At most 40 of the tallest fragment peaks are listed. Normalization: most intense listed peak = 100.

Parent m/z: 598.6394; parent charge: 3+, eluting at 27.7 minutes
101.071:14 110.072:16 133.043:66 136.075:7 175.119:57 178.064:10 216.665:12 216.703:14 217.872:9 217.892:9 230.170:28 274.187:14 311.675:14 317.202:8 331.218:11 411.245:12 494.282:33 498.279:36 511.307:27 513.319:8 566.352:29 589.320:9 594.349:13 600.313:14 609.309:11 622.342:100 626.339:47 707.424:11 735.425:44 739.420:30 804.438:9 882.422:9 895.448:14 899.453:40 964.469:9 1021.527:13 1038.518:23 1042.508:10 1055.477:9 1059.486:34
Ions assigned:
m/z 175.119: y1 +R
m/z 274.187: y2 +V
m/z 411.245: y3 +H
m/z 498.279: y4 +S
m/z 626.339: y5 +Q
m/z 739.420: y6 +L
m/z 899.453: y7 +C[Carbamidomethyl]
m/z 1059.486: y8 +C[Carbamidomethyl]
m/z 331.218: b1 +[TMT6plex]-T
m/z 494.282: b2 +Y
m/z 622.342: b3 +Q
m/z 735.425: b4 +I
m/z 895.448: b5 +C[Carbamidomethyl]
m/z 1055.477: b6 +C[Carbamidomethyl]
m/z 609.309: y5-NH3
m/z 882.422: y7-NH3
m/z 594.349: a3
m/z 101.071: Imm-Q
m/z 110.072: Imm-H
m/z 133.043: Imm-C(cam)
m/z 136.075: Imm-Y
m/z 230.170: whole tag
Assignment: [TMT6plex]-TYQIC[Carbamidomethyl]C[Carbamidomethyl]LQSHVR - 99%
Mods: a TMT 6/10/11-plex tag on the N-terminus, carbamidomethylation on C5 and carbamidomethylation on C6; Chemical formula: C73[13C]4H125N22[15N]O22S2; Intensity explained: 73%; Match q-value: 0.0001; From protein: DEFB24 (Defb24, Q32ZG8); Residues: 50-61; Observed mass: 1792.896 Da; Stretches of unproven order: none

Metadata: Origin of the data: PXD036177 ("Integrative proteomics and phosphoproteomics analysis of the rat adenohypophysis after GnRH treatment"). Derived from Rattus norvegicus. Conditions of this sample: material: adenohypophysis; multiplexed conditions: negative control and GnRH (gonadorelin) treated. Digest: trypsin. For these measurements the instrument was Q Exactive HF and fragmentation was done by HCD.